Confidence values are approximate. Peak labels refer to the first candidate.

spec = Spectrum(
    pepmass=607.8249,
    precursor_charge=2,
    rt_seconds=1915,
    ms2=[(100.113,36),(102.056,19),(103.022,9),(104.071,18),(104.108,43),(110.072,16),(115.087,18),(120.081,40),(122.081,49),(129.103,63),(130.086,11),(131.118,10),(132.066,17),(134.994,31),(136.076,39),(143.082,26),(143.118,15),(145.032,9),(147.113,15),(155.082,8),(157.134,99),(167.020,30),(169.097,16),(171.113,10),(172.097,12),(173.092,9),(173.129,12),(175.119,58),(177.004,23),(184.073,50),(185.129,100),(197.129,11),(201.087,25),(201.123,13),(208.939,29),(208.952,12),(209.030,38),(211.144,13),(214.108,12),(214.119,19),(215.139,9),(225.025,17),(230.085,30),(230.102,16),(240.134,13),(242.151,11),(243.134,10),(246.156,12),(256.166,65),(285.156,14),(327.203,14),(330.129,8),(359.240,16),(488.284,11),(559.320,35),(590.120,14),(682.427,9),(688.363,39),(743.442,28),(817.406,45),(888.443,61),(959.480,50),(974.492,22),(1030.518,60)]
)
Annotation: 102.056 E immonium, 157.134 a2, 175.119 y1, 185.129 b2, 214.119 int AAA, 246.156 y2, 256.166 b3, 327.203 b4, 330.129 int AEE, 359.240 y3, 488.284 y4, 559.320 y5, 688.363 y6, 817.406 y7, 888.443 y8, 959.480 y9, 1030.518 y10
Assignment: ALAAAEEAEIAR
ID confidence: 0.99
Precursor mass error: +4.1 ppm; Explained intensity: 42%; Cleavages seen: 10 of 11; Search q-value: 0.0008; Observed mass: 1213.635 Da; Residues the ladder does not order: A1-L2

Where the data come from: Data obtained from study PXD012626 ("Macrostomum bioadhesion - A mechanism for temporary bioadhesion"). The material is from Macrostomum lignano. Recorded for this sample: strain: DV1. The enzyme used for digestion was trypsin. Run on Q Exactive, fragmented with HCD.